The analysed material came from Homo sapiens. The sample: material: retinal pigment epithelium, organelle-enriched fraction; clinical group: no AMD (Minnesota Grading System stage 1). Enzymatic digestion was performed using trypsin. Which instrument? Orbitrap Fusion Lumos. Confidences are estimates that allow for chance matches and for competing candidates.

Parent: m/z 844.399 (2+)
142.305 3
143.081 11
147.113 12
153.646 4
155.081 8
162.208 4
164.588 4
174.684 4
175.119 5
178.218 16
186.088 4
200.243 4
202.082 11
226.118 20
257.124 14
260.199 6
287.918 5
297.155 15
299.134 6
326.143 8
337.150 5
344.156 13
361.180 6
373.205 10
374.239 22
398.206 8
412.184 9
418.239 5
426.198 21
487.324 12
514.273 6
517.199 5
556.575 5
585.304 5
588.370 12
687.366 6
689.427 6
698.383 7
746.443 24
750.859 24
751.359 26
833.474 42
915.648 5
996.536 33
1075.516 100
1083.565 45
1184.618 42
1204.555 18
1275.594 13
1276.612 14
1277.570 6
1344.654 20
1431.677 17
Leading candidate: AANSC(+57.02)TSYSGTTLNLK (99%)
PTMs: carbamidomethylation on C5
Elemental formula: C69H114N20O27S
Matched intensity: 48%
Bond coverage: 14 of 15
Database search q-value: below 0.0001
From protein: LIM and calponin homology domains-containing protein 1 (LIMCH1, Q9UPQ0)
Taxon: Homo sapiens
Precursor neutral mass: 1686.783 Da
Order taken from the database: none
Ion assignments:
142.305 3 ?
143.081 11 b2
147.113 12 y1
153.646 4 ?
155.081 8 ?
162.208 4 ?
164.588 4 ?
174.684 4 ?
175.119 5 ?
178.218 16 ?
186.088 4 int. AN
200.243 4 ?
202.082 11 int. NS
226.118 20 ?
257.124 14 b3
260.199 6 y2
287.918 5 ?
297.155 15 ?
299.134 6 ?
326.143 8 b4-H2O
337.150 5 ?
344.156 13 b4
361.180 6 ?
373.205 10 int. GTTL
374.239 22 y3
398.206 8 ?
412.184 9 ?
418.239 5 ?
426.198 21 ?
487.324 12 y4
514.273 6 ?
517.199 5 ?
556.575 5 ?
585.304 5 ?
588.370 12 y5
687.366 6 ?
689.427 6 y6
698.383 7 ?
746.443 24 y7
750.859 24 ?
751.359 26 ?
833.474 42 y8
915.648 5 ?
996.536 33 y9
1075.516 100 ?
1083.565 45 y10
1184.618 42 y11
1204.555 18 ?
1275.594 13 ?
1276.612 14 ?
1277.570 6 ?
1344.654 20 y12
1431.677 17 y13
Likely also present: GEPGAAEPSAC(+57.02)LEAATR, charge 2, m/z 843.89; its peaks: y1 175.119, b5 412.184, y4 418.239, y10 1075.516, y11 1204.555, y12 1275.594